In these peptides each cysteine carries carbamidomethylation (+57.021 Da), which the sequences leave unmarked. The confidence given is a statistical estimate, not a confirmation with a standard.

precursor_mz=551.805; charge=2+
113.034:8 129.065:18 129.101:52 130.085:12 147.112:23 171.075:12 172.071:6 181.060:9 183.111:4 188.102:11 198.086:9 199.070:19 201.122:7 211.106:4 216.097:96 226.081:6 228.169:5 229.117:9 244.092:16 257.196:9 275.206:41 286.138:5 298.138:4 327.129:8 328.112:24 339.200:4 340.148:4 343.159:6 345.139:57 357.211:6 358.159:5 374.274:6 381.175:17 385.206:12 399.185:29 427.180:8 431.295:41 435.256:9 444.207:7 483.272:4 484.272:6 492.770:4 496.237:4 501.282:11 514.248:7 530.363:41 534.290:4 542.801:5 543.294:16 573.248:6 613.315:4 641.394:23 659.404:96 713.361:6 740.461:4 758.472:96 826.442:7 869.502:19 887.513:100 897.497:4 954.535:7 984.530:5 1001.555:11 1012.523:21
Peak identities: 129.101 [y1-18], 130.085 [y1-17], 147.112 [y1], 188.102 [a2], 198.086 [b2-18], 199.070 [b2-17], 201.122 [int EV-28], 211.106 [int EV-18], 216.097 [b2], 226.081 [int NE-18], 228.169 [int VK], 229.117 [int EV], 244.092 [int NE], 257.196 [y2-18], 275.206 [y2], 286.138 [int EVG], 327.129 [b3-18], 328.112 [b3-17], 340.148 [int EVE-18], 343.159 [int NEV], 345.139 [b3], 358.159 [int EVE], 374.274 [y3], 385.206 [int VEVG], 427.180 [b4-17], 431.295 [y4], 435.256 [y8-18^2], 444.207 [b4], 492.770 [y9-17^2], 501.282 [y9^2], 530.363 [y5], 542.801 [precursor-18^2], 543.294 [precursor-17^2], 573.248 [b5], 641.394 [y6-18], 659.404 [y6], 740.461 [y7-18], 758.472 [y7], 869.502 [y8-18], 887.513 [y8], 984.530 [y9-17], 1001.555 [y9]
Ranked matches:
  TNEVEVGVKK, confident
Modified residues: none
Elemental formula: C47H83N13O17
Bond coverage: 9 of 9
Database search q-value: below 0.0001
Protein match: Cupin domain-containing protein (Fjoh_0348, A5FN43)
Residues: 27-36
Order not shown by the fragments: none

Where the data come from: Species of origin: Flavobacterium johnsoniae UW101. Conditions of this sample: strain: UW101; material: soluble fraction; extract: SDS-PAGE gel bands, trypsin digest. Proteins were digested with trypsin. The spectra were recorded on Orbitrap Fusion Lumos.